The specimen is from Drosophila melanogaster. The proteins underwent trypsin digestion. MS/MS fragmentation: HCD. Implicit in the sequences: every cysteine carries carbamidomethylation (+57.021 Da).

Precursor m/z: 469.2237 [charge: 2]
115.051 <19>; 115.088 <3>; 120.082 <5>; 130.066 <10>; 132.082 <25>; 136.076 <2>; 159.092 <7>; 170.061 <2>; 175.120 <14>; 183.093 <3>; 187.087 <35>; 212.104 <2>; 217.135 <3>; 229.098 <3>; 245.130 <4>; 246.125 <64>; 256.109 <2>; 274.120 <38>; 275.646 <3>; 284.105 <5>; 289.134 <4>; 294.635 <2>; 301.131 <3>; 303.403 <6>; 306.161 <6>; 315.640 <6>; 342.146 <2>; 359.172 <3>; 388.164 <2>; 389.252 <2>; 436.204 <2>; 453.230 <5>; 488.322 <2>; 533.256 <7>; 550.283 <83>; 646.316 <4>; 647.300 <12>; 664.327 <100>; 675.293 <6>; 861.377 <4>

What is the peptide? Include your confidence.
SWNPFMR
Estimated probability: 99%

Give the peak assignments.
120.08 -> imm(F), 159.09 -> imm(W), 175.12 -> y1, 212.10 -> int. NP, 217.14 -> int. PF-CO, 245.13 -> int. PF, 246.13 -> a2, 256.11 -> b2-H2O, 274.12 -> b2, 275.65 -> y4++, 289.13 -> y2-NH3, 301.13 -> int. WN, 306.16 -> y2, 359.17 -> int. NPF, 388.16 -> b3, 436.20 -> y3-NH3, 453.23 -> y3, 533.26 -> y4-NH3, 550.28 -> y4, 647.30 -> y5-NH3, 664.33 -> y5

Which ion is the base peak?
The ion at m/z 664.327 is y5, corresponding to the last 5 residues (NPFMR), charge 1+.

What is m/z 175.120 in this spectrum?
Ion y1 is the peak at m/z 175.120: the last residue (R), charge 1+.

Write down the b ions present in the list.
b2 and b3.

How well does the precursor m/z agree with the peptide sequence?
Expected m/z 469.2211; deviation +5.6 ppm.